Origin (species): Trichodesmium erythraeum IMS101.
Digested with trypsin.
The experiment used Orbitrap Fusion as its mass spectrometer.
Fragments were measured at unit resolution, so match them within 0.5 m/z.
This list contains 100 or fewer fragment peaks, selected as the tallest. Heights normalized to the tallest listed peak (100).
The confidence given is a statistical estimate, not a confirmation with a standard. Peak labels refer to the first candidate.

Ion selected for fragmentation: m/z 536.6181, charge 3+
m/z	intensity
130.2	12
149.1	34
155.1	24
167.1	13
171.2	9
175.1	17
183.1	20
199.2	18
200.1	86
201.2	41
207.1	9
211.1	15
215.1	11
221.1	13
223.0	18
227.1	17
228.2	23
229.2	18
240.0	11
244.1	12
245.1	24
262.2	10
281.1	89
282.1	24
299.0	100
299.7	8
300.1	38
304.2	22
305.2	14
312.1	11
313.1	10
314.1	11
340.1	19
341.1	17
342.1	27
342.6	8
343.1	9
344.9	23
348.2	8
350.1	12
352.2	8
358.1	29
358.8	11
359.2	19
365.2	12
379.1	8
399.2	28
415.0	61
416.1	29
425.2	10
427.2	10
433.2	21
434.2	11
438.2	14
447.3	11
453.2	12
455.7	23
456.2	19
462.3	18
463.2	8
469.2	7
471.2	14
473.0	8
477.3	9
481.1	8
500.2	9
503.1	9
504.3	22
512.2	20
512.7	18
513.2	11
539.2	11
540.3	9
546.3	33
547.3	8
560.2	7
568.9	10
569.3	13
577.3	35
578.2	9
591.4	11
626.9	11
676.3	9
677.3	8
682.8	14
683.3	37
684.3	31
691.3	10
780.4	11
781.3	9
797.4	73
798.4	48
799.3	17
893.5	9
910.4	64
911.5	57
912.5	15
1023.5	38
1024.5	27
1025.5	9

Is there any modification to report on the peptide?
No modification to report.

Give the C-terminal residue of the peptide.
The residue is arginine (R).

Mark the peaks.
175.1 → y1 +R
304.2 → y2 +E
433.2 → y3 +E
546.3 → y4 +L
683.3 → y5 +H
797.4 → y6 +N
399.2 → y6²⁺
910.4 → y7 +L
455.7 → y7²⁺
1023.5 → y8 +I
512.2 → y8²⁺
569.3 → y9²⁺ +I
691.3 → y11²⁺ +ED
228.2 → b2 +NL
211.1 → b2-NH3
340.1 → b3-NH3
200.1 → a2
342.1 → y5²⁺ or y8³⁺
547.3 → y4 iso1
798.4 → y6 iso1
1024.5 → y8 iso1

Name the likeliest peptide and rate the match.
NLEDIILNHLEER
ID confidence: confident

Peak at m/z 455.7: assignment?
m/z 455.7 = y7²⁺; the last 7 residues (LNHLEER), charge 2+.

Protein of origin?
CobQ/CobB/MinD/ParA nucleotide binding domain-containing protein (Tery_0703, Q118D7), residues 50 to 62.